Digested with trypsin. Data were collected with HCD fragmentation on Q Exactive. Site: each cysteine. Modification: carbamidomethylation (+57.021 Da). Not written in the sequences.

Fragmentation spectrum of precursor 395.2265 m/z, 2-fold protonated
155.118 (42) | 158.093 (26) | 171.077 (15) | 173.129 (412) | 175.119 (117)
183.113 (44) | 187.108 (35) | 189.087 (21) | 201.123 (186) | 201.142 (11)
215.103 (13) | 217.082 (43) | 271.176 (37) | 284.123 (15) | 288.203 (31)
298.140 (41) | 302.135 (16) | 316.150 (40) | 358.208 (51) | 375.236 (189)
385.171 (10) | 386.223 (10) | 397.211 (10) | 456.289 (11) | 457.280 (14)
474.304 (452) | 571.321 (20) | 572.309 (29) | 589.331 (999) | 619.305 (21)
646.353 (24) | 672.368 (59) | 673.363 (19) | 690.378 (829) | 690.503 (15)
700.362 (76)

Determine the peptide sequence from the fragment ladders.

The precursor sits at m/z 395.2265 with charge 2+, so the neutral mass is 788.438 Da.

From a start of water plus a proton (19.018), the y ions read from the C-terminal end:
y1 175.119: +156.101 = R
y2 288.203: +113.084 = L/I
y3 375.236: +87.033 = S
y4 474.304: +99.068 = V
y5 589.331: +115.027 = D
y6 690.378: +101.047 = T
Last y -> MH+ (whole peptide): 99.07 = V

Series: b; read from: N-terminus; start: a proton (1.007):
b2 201.123: +200.116 = possibly L/I + S, or T + V (order not shown)
b3 316.150: +115.027 = D

Peptide match VTDVSLR; calc. mass 788.439 Da. The ladders do not distinguish L from I.

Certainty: high
Annotated peaks:
| m/z | ion |
|---|---|
| 589.331 | y5+ |
| 690.378 | y6+ |
| 474.304 | y4+ |
| 173.129 | a2+ |
| 375.236 | y3+ |
| 201.123 | b2+ |
| 175.119 | y1+ |
| 672.368 | y6-H2O+ |
| 358.208 | y3-NH3+ |
| 183.113 | b2-H2O+ |
| 217.082 | TD internal |
| 298.140 | b3-H2O+ |
| 316.150 | b3+ |
| 271.176 | y2-NH3+ |
| 187.108 | VS internal |
| 288.203 | y2+ |
| 572.309 | y5-NH3+ |
| 158.093 | y1-NH3+ |
| 189.087 | TD-CO internal |
| 571.321 | y5-H2O+ |
| 302.135 | DVS internal |
| 284.123 | DVS-H2O internal |
| 457.280 | y4-NH3+ |
| 215.103 | DV internal |
| 456.289 | y4-H2O+ |
| 386.223 | prec-H2O++ |
| 397.211 | b4-H2O+ |